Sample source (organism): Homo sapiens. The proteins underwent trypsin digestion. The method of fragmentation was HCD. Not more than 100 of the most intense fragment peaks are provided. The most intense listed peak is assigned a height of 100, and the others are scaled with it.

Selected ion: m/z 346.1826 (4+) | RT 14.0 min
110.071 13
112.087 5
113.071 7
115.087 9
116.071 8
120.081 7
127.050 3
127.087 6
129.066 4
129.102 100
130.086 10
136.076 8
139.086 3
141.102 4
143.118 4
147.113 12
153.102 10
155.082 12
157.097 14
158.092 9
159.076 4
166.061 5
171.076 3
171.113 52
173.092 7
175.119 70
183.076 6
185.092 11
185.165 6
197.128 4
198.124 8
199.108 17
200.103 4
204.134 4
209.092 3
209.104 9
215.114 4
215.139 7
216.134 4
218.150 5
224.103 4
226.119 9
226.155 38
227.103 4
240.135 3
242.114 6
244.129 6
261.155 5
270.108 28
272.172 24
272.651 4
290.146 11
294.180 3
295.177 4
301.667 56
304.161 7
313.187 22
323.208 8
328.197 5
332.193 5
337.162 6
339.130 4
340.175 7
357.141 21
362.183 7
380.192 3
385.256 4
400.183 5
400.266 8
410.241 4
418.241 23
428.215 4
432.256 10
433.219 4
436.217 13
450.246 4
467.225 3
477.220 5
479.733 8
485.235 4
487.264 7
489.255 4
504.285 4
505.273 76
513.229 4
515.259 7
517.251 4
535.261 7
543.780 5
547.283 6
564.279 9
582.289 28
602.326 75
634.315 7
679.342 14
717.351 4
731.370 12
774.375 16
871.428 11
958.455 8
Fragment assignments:
- immonium R-NH3, 112.087
- y1-NH3, 158.092
- a2, 171.113
- y1, 175.119
- b2, 199.108
- int SPG-H2O, 224.103
- int SPG, 242.114
- int PGD, 270.108
- y2, 290.146
- int PKS-H2O, 295.177
- y5^2+, 301.667
- int PKS, 313.187
- int PPK, 323.208
- int SPGD, 357.141
- int PPKS, 410.241
- y3, 418.241
- int DPSK, 428.215
- y8^2+, 436.217
- y9^2+, 479.733
- y4-H2O, 487.264
- y4, 505.273
- y10^2+, 543.780
- int PKSPGD, 582.289
- y5, 602.326
- y6, 717.351
- y7, 774.375
- y8, 871.428
- y9, 958.455
Best match: TPPKSPGDPSKDR
Confidence in the match: very strong
Modifications: none; Mass error: +1.1 ppm; Explained intensity: 50%; Organism: Homo sapiens; Precursor neutral mass: 1380.701 Da